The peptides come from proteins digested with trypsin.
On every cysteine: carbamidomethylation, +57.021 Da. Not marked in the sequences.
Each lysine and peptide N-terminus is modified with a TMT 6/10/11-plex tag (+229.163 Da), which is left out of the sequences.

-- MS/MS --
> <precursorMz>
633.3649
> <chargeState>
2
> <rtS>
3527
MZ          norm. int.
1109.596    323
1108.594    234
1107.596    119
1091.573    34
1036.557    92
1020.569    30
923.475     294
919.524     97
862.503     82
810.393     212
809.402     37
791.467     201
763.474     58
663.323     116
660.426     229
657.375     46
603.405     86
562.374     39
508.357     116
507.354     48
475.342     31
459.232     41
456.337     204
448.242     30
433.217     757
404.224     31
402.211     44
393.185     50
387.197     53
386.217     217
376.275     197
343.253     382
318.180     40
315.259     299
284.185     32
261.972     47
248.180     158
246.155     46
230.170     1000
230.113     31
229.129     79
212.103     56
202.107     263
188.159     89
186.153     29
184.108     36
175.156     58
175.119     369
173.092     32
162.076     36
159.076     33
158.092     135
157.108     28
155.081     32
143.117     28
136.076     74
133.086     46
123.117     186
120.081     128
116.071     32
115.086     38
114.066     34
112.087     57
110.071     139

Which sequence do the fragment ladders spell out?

For precursor m/z 633.3649 and charge 2+: neutral mass 1264.715 Da.

The y ions, taken from the C-terminus, build up from water plus a proton (19.018):
y1 175.119: +156.101 = R
y2 246.155: +71.036 = A
y4 404.224: +158.069 = a gap that could be A + S, or G + T
y? 663.323: +259.099 = a gap that could be C(+57.02) + V, or M + Q
y? 810.393: +147.070 = F
y? 923.475: +113.082 = L/I
Taking the last y ion from MH+ leaves 342.25 = L/I with the terminal +229.16

From a start of one proton (1.007), the b ions read from the N-terminal end:
b1 343.253: +342.246 = L/I with the terminal +229.16
b2 456.337: +113.084 = L/I
b3 603.405: +147.068 = F
b4 660.426: +57.021 = G
b5 791.467: +131.041 = M
b6 862.503: +71.036 = A
b7 919.524: +57.021 = G
b8 1020.569: +101.045 = T
Last b ion to MH+ minus water: 227.14 = a gap that could be A + R, or L/I + N, or Q + V

Matched to ILFGMAGTAR, 1264.716 Da calc. Telling L from I takes more than these masses.

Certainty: confident, 99%
Peak assignments:
m/z 175.119: y1
m/z 246.155: y2
m/z 404.224: y4
m/z 663.323: y7
m/z 810.393: y8
m/z 923.475: y9
m/z 343.253: b1
m/z 456.337: b2
m/z 603.405: b3
m/z 660.426: b4
m/z 791.467: b5
m/z 862.503: b6
m/z 919.524: b7
m/z 1020.569: b8
m/z 157.108: y1-H2O
m/z 158.092: y1-NH3
m/z 229.129: y2-NH3
m/z 386.217: y4-H2O
m/z 387.197: y4-NH3
m/z 315.259: a1
m/z 763.474: a5
m/z 155.081: int. TA-H2O
m/z 159.076: int. GT
m/z 173.092: int. TA
m/z 212.103: int. AGT-H2O
m/z 230.113: int. AGT
m/z 318.180: int. LFG
m/z 112.087: Imm-R-NH3
m/z 120.081: Imm-F
m/z 230.170: cleaved tag